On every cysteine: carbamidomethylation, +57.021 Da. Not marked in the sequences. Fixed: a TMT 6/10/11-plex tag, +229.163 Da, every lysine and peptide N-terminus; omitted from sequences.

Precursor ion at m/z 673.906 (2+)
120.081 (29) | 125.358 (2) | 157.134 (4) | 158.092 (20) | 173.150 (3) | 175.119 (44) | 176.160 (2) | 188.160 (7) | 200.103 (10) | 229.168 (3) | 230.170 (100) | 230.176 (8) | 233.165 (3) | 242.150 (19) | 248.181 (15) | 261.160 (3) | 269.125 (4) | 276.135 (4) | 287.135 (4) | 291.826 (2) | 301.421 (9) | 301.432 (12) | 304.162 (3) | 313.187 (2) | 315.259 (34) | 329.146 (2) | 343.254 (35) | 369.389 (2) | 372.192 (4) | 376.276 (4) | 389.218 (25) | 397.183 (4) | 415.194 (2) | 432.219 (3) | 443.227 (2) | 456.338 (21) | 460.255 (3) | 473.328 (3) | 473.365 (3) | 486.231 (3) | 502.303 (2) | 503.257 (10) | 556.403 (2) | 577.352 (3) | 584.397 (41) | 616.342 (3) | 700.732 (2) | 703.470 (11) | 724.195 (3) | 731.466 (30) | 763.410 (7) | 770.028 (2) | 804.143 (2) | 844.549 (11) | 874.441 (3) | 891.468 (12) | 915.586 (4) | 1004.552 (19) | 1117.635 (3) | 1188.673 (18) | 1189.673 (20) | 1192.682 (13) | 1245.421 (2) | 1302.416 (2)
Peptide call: IIQFIAQER [confident, 99%]
Elemental formula: C59[13C]4H104N15[15N]O16
Calculated monoisotopic mass: 1345.7921 Da
Bond coverage: 8 of 8
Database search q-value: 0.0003
Observed mass: 1345.797 Da
Order taken from the database: none
Identified fragments:
120.081 (29) "immonium F" | 125.358 (2) "?" | 157.134 (4) "?" | 158.092 (20) "y1-NH3" | 173.150 (3) "?" | 175.119 (44) "y1" | 176.160 (2) "?" | 188.160 (7) "?" | 200.103 (10) "AQ internal" | 229.168 (3) "?" | 230.170 (100) "tag ion" | 230.176 (8) "?" | 233.165 (3) "FI-CO internal" | 242.150 (19) "IQ internal" | 248.181 (15) "?" | 261.160 (3) "FI internal" | 269.125 (4) "?" | 276.135 (4) "QF internal" | 287.135 (4) "y2-NH3" | 291.826 (2) "?" | 301.421 (9) "?" | 301.432 (12) "?" | 304.162 (3) "y2" | 313.187 (2) "IAQ internal" | 315.259 (34) "a1" | 329.146 (2) "AQE internal" | 343.254 (35) "b1" | 369.389 (2) "?" | 372.192 (4) "?" | 376.276 (4) "?" | 389.218 (25) "IQF internal" | 397.183 (4) "?" | 415.194 (2) "y3-NH3" | 432.219 (3) "y3" | 443.227 (2) "?" | 456.338 (21) "b2" | 460.255 (3) "QFIA internal" | 473.328 (3) "?" | 473.365 (3) "?" | 486.231 (3) "y4-NH3" | 502.303 (2) "IQFI internal" | 503.257 (10) "y4" | 556.403 (2) "a3" | 577.352 (3) "?" | 584.397 (41) "b3" | 616.342 (3) "y5" | 700.732 (2) "?" | 703.470 (11) "a4" | 724.195 (3) "?" | 731.466 (30) "b4" | 763.410 (7) "y6" | 770.028 (2) "?" | 804.143 (2) "?" | 844.549 (11) "b5" | 874.441 (3) "y7-NH3" | 891.468 (12) "y7" | 915.586 (4) "b6" | 1004.552 (19) "y8" | 1117.635 (3) "?" | 1188.673 (18) "?" | 1189.673 (20) "?" | 1192.682 (13) "?" | 1245.421 (2) "?" | 1302.416 (2) "?"

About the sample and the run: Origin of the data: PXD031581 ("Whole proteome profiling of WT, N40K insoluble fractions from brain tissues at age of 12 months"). The sample was obtained from Mus musculus. Sample details: run type: fraction series; material: hippocampus; time: 12 months of age; extract: RIPA-insoluble fraction (8 M urea, 2% SDS); tmt mix: wild type and N40K transgenic; fraction: 32. The sample was digested using trypsin. Peptides were fragmented with HCD and the spectra were recorded on Q Exactive HF.